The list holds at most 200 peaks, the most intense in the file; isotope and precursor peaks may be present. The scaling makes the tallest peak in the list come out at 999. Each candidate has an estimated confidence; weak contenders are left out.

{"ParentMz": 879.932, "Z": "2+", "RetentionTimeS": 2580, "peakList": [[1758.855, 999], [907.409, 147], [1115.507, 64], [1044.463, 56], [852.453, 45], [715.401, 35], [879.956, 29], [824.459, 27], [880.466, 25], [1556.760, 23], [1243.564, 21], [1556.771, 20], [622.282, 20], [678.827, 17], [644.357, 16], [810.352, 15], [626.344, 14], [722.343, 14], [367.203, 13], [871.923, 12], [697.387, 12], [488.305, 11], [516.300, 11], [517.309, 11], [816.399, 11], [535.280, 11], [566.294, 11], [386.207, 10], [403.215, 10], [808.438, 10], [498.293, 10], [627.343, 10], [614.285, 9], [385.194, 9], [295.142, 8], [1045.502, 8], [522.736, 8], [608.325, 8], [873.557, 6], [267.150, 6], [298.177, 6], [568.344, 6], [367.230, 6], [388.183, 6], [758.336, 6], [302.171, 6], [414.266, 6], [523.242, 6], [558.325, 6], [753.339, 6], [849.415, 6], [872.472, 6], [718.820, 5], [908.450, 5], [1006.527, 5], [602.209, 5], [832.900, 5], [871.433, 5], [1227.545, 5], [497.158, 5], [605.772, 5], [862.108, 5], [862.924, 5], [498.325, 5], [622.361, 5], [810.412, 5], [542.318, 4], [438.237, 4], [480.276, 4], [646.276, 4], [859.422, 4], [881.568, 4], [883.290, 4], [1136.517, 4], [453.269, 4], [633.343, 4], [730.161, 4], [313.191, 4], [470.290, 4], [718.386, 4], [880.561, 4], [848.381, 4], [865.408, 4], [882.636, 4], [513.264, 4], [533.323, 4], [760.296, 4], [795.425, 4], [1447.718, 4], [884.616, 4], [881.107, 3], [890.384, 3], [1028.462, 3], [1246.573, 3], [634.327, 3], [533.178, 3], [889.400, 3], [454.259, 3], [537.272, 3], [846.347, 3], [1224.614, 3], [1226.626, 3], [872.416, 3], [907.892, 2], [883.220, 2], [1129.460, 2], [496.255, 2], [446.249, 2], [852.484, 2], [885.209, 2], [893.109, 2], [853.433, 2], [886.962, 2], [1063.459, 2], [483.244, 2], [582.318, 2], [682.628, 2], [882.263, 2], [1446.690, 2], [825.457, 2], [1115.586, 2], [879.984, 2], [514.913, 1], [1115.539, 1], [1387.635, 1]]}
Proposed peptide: TTLSLQAHPGSMC(+57.02)SIR
Confidence: near certain, 99%
Modifications: carbamidomethylation on C13
Intensity explained: 77%
Bond coverage: 10 of 15
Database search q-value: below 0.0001
Precursor neutral mass: 1757.849 Da
Peak identities:
- 753.339: y6
- 810.352: y7
- 907.409: y8
- 1044.463: y9
- 522.736: y9²⁺
- 1115.507: y10
- 1243.564: y11
- 622.282: y11²⁺
- 678.827: y12²⁺
- 722.343: y13²⁺
- 1556.771: y14
- 403.215: b4
- 516.300: b5
- 644.357: b6
- 715.401: b7
- 852.453: b8
- 1006.527: b10
- 1224.614: b12
- 889.400: y8-H2O
- 890.384: y8-NH3
- 298.177: b3-H2O
- 498.293: b5-H2O
- 626.344: b6-H2O
- 697.387: b7-H2O
- 488.305: a5
- 824.459: a8
- 871.433: p-NH3²⁺
- 1758.855: p
- 302.171: internal-TLS
- 523.242: y9²⁺+i
- 627.343: b6-H2O+i
- 825.457: a8+i

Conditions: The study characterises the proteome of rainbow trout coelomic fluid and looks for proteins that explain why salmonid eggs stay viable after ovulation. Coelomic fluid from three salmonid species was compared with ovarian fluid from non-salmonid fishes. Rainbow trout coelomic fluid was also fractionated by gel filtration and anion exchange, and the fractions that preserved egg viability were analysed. Cleaved with trypsin. The data come from timsTOF Pro.